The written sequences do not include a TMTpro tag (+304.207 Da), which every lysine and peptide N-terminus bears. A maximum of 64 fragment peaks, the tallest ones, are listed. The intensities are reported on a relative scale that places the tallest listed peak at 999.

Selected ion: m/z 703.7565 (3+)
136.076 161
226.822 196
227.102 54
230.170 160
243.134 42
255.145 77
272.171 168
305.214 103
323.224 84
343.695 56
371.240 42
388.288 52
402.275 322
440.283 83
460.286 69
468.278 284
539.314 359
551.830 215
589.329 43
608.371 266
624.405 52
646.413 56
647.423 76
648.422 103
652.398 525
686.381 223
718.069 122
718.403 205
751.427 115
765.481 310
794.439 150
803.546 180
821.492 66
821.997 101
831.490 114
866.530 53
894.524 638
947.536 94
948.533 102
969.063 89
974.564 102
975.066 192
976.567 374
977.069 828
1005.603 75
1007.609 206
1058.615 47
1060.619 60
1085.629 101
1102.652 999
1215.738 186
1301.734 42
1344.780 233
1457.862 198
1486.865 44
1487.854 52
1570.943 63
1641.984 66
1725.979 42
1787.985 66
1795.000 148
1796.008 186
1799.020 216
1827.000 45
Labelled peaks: 1102.652 (y7), 894.524 (b5), 652.398 (b3), 539.314 (b2), 402.275 (y4++), 765.481 (b4), 468.278 (b1), 608.371 (y8++), 1344.780 (y9), 551.830 (y7++), 1007.609 (b6), 1457.862 (y10), 1215.738 (y8), 803.546 (y4), 272.171 (y2), 136.076 (Y immonium), 831.490 (PSDKV internal), 305.214 (cleaved tag), 1085.629 (y7-NH3), 821.997 (y12++ isotope), 440.283 (a1), 255.145 (y2-NH3), 1005.603 (y6), 1641.984 (y12), 821.492 (y12++), 1570.943 (y11), 866.530 (a5), 624.405 (a3), 243.134 (LE internal), 371.240 (y3)
Sequence: YALLEIPSDKVPR (confident, 99%)
Mods: only the fixed ones
Monoisotopic mass: 2108.2491 Da
Precursor error: -0.7 ppm
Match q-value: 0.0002
Order not fixed by the main ion series: S8-D9, P12-R13

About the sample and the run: Digestion protease: trypsin. Mass spectrometer used: Orbitrap Fusion Lumos.